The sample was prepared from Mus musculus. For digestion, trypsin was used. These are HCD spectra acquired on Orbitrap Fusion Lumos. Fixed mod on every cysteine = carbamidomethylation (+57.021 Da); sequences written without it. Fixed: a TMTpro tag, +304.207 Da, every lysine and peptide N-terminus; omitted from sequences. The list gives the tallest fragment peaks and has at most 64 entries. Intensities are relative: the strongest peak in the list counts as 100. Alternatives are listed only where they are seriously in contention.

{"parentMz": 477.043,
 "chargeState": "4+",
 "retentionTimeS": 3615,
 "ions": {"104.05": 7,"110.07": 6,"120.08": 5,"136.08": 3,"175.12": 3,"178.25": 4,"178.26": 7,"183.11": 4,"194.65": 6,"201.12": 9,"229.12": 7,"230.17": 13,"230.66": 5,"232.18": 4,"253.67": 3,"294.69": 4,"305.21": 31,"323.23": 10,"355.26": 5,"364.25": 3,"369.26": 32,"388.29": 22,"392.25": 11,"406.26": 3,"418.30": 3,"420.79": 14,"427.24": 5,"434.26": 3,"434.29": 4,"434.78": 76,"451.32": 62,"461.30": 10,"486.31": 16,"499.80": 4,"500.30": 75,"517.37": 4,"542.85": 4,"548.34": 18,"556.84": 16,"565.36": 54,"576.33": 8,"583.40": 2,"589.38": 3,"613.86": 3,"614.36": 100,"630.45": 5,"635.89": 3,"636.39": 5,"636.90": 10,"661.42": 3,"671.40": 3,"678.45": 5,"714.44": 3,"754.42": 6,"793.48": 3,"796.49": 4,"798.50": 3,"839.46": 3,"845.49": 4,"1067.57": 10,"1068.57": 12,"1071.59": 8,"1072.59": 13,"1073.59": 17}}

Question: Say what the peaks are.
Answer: y1 at 451.32, y2 at 565.36, y3 at 678.45, y4 at 793.48, b1++ at 369.26, b2++ at 434.78, b3++ at 500.30, b4++ at 556.84, b5++ at 614.36, y2-NH3 at 548.34, y3-NH3 at 661.42, internal-LD-CO at 201.12, internal-LD at 229.12, imm. M at 104.05, whole tag at 305.21

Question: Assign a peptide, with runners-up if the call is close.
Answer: KMMLDLNK, secure, 99%

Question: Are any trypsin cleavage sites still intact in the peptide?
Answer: 1 missed: after K1.

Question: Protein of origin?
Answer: Trifunctional enzyme subunit beta, mitochondrial (Hadhb, Q99JY0), residues 182 to 189.

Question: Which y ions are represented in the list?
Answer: y1, y2, y3 and y4.